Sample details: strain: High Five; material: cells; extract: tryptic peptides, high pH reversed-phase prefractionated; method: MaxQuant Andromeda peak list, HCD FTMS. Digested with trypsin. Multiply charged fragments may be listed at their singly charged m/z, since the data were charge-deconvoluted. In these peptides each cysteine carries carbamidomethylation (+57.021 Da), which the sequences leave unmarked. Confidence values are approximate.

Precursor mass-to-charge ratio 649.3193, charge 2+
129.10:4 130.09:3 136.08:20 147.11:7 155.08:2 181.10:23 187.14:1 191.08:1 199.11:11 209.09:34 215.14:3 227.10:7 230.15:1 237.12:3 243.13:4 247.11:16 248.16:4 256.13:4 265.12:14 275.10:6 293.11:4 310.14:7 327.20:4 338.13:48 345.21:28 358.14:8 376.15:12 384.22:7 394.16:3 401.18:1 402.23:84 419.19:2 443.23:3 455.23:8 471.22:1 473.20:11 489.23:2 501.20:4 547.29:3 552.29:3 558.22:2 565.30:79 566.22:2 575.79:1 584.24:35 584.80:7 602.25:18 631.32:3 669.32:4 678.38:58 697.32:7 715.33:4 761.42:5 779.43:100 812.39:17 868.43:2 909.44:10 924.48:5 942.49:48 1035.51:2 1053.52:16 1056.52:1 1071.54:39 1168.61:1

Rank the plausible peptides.
* EPEYTLYGPTK (0.99)

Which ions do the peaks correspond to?
147.11 [y1 +K], 248.16 [y2 +T], 345.21 [y3 +P], 402.23 [y4 +G], 565.30 [y5 +Y], 678.38 [y6 +L], 779.43 [y7 +T], 942.49 [y8 +Y], 1071.54 [y9 +E], 584.80 [y10²⁺ +P], 227.10 [b2 +EP], 129.10 [y1-H2O], 130.09 [y1-NH3], 230.15 [y2-H2O], 327.20 [y3-H2O], 384.22 [y4-H2O], 547.29 [y5-H2O], 761.42 [y7-H2O], 924.48 [y8-H2O], 1053.52 [y9-H2O], 575.79 [y10-H2O²⁺], 209.09 [b2-H2O], 338.13 [b3-H2O], 501.20 [b4-H2O], 602.25 [b5-H2O], 715.33 [b6-H2O], 199.11 [a2], 155.08 [internal GP], 187.14 [internal TL-CO], 215.14 [internal TL], 237.12 [internal YT-CO], 247.11 [internal YT-H2O], 256.13 [internal GPT], 265.12 [internal YT], 275.10 [internal EY-H2O], 293.11 [internal EY], 376.15 [internal EYT-H2O], 394.16 [internal EYT], 419.19 [internal YGPT], 136.08 [imm(Y)]